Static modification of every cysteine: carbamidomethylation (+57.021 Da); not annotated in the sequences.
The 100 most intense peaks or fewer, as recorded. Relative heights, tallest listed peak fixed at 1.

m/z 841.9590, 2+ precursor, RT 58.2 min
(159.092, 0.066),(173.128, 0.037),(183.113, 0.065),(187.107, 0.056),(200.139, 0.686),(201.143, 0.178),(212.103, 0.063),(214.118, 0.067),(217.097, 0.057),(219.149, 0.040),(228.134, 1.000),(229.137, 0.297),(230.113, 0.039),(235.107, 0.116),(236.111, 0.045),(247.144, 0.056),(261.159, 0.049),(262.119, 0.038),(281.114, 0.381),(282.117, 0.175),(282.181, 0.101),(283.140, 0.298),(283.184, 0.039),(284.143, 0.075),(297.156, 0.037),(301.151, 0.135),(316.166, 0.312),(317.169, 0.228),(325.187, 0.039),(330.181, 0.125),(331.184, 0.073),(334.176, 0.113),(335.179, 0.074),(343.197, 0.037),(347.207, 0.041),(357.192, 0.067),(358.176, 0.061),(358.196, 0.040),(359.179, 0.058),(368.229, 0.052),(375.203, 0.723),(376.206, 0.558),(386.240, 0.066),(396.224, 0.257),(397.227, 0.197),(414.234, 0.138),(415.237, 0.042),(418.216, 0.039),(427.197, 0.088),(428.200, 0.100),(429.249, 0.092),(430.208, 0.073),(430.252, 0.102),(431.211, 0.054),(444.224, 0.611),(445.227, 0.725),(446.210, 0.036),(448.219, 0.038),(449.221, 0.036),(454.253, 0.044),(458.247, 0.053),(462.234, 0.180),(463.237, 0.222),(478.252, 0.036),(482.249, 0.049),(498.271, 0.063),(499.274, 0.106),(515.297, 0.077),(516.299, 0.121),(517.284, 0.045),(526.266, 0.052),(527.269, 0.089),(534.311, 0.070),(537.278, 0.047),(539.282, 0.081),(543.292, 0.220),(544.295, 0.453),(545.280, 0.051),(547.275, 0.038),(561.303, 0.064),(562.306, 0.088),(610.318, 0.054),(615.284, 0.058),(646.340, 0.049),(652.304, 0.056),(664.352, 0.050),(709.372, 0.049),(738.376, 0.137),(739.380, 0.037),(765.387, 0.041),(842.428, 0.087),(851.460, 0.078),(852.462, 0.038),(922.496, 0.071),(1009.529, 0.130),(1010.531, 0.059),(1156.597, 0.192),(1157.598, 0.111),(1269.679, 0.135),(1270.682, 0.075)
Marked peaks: y_5 539.282 | y_6 +A 610.318 | y_8 +GA 738.376 | y_9 +L 851.460 | y_10 +A 922.496 | y_11 +S 1009.529 | y_12 +F 1156.597 | y_13 +I 1269.679 | b_3 +AAS 230.113 | b_4 +A 301.151 | b_5 +I 414.234 | y_2-H2O 200.139 | b_3-H2O 212.103 | b_4-H2O 283.140 | b_5-H2O 396.224 | a_5 386.240 | y_2-H2O iso1 201.143 | b_4-H2O iso1 284.143 | b_5 iso1 415.237 | y_8 iso1 739.380 | y_9 iso1 852.462 | y_11 iso1 1010.531 | y_12 iso1 1157.598 | y_13 iso1 1270.682
Leading candidate: AASAIIFSALGAAYGTAK (prob. 99%)
Modified residues: none
Chemical formula: C77H123N19O23
Monoisotopic mass: 1681.9039 Da
Precursor mass error: -0.3 ppm
Matched intensity: 24%
Bond coverage: 10 of 17
Observed mass: 1681.903 Da
Peptide ends: one end was not made by the enzyme
Stretches of unproven order: A1-S3, G11-A12, Y14-K18

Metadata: The biological material was derived from Drosophila melanogaster. Ovaries lysed in SDS, acetone precipitated, urea denatured, reduced, alkylated, trypsin digested; biotinylated peptides enriched on streptavidin beads and eluted with acetonitrile/TFA; label-free LC-MS/MS on Orbitrap Eclipse. Experimental condition: material: ovary; genotype: transgenic Zucchini-TurboID; treatment: bait: Zucchini-TurboID; extract: streptavidin-enriched biotinylated peptides. The protease used was trypsin. Instrument used: Orbitrap Eclipse. Fragmentation used: HCD.